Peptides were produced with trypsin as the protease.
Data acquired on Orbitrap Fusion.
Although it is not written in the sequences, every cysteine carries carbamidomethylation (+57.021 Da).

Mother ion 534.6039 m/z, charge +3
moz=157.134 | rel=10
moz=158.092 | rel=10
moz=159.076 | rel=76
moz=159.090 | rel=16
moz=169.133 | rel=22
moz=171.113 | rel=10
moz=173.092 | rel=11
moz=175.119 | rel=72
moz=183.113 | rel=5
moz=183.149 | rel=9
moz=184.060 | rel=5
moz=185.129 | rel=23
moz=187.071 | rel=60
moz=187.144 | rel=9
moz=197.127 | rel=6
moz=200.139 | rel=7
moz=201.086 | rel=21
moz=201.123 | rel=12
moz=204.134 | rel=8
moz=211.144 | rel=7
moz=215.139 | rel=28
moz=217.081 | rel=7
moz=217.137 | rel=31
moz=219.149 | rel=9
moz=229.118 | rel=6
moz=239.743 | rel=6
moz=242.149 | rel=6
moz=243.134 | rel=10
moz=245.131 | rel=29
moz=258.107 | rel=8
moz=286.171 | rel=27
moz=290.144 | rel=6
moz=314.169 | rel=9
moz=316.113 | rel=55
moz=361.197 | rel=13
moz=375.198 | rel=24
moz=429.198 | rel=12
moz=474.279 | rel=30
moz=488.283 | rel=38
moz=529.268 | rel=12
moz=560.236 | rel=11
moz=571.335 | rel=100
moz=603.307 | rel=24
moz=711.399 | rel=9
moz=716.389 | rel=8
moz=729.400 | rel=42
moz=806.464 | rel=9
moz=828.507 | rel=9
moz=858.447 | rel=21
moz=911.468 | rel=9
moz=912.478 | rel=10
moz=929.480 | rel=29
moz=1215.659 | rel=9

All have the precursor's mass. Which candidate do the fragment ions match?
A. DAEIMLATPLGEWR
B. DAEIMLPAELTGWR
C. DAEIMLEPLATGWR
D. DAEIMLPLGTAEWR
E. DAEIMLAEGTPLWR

Answer: E, DAEIMLAEGTPLWR.

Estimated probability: 0.99
What each peak is: internal-LA-CO 157.13, y(1)-NH3 158.09, a(2) 159.08, Imm-W 159.09, internal-AE-CO 173.09, y(1) 175.12, internal-PL-CO 183.15, internal-LA 185.13, b(2) 187.07, internal-AE 201.09, internal-PL 211.14, internal-EI-CO 215.14, internal-IM-CO 217.14, internal-EI 243.13, internal-IM 245.13, internal-AEG 258.11, y(4)++ 286.17, internal-AEI 314.17, b(3) 316.11, y(2) 361.20, b(4) 429.20, y(3) 474.28, b(5) 560.24, y(4) 571.34, y(6)-H2O 711.40, y(6) 729.40, y(7) 858.45, y(8)-H2O 911.47, y(8)-H2O isotope 912.48, y(8) 929.48